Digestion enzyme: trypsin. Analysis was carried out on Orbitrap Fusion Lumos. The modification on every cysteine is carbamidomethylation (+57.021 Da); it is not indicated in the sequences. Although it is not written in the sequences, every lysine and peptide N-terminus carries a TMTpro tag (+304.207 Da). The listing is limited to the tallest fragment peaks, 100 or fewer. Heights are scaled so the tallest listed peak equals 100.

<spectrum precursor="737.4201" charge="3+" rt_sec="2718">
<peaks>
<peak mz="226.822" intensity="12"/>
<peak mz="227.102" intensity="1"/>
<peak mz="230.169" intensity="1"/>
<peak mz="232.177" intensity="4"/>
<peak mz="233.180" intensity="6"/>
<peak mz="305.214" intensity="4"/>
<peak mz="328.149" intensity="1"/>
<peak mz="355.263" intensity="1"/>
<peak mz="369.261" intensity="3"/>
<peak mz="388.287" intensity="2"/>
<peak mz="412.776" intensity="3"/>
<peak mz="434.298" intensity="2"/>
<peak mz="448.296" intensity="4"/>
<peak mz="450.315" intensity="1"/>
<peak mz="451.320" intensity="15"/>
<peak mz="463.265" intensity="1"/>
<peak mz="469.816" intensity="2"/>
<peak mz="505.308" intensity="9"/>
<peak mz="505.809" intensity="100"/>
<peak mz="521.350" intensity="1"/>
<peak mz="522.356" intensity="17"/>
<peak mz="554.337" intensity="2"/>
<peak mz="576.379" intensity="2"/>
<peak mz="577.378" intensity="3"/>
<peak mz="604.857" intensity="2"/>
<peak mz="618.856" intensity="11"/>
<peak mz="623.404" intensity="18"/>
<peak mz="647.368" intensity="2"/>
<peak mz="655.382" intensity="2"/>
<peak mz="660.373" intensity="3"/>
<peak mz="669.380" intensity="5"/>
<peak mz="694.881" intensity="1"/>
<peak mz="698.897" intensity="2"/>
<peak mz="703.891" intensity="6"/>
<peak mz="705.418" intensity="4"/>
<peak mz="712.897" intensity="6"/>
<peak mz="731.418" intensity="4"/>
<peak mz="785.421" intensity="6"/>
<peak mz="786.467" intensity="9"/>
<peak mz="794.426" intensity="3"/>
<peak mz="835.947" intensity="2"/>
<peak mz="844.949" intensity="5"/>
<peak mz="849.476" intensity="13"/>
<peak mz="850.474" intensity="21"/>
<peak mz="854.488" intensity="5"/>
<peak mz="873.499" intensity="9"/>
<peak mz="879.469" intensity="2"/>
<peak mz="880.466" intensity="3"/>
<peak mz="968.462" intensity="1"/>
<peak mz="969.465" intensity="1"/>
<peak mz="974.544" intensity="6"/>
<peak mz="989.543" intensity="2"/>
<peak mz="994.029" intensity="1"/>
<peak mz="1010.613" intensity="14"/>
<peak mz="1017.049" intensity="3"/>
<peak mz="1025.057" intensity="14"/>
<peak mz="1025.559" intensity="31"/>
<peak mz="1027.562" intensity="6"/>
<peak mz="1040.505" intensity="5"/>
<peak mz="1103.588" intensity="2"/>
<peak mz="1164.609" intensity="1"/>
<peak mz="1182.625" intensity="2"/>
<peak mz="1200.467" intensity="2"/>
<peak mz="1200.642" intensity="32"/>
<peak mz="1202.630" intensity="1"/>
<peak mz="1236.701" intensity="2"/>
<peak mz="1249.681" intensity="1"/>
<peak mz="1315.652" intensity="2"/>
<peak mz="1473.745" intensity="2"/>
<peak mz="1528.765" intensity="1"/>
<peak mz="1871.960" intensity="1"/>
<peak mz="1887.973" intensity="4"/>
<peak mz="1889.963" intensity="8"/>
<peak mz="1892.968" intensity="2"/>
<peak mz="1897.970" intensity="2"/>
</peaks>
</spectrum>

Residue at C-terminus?
Lysine, i.e. K.

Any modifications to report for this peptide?
No.

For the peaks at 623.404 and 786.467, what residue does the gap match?
The gap amounts to 163.063; the matching residue is tyrosine (Y) at residue mass 163.063.

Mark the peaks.
y1 +K (451.32), y2 +A (522.36), y3 +T (623.40), y4 +Y (786.47), y5 +S (873.50), y6 +T (974.54), y7 +E (1103.59), y8 +P (1200.64), y11 +SAD (1473.75), b1++ +K (369.26), b2++ +S (412.78), b3++ +A (448.30), b4 +D (1010.61), b4++ (505.81), b5++ +P (554.34), b6 +E (1236.70), b6++ (618.86), b7++ +T (669.38), b8++ +S (712.90), b9++ +Y (794.43), b10++ +T (844.95), b11++ +A (880.47), y8-H2O (1182.63), b7-H2O++ (660.37), b8-H2O++ (703.89), b9-H2O++ (785.42), b10-H2O++ (835.95), precursor-H2O+++ (731.42), int PE (227.10), int PET (328.15), whole tag (305.21)

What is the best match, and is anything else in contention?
{"KSADPETSYTAK": "99%"}

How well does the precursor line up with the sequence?
Calc. m/z 737.4210, error -1.2 ppm.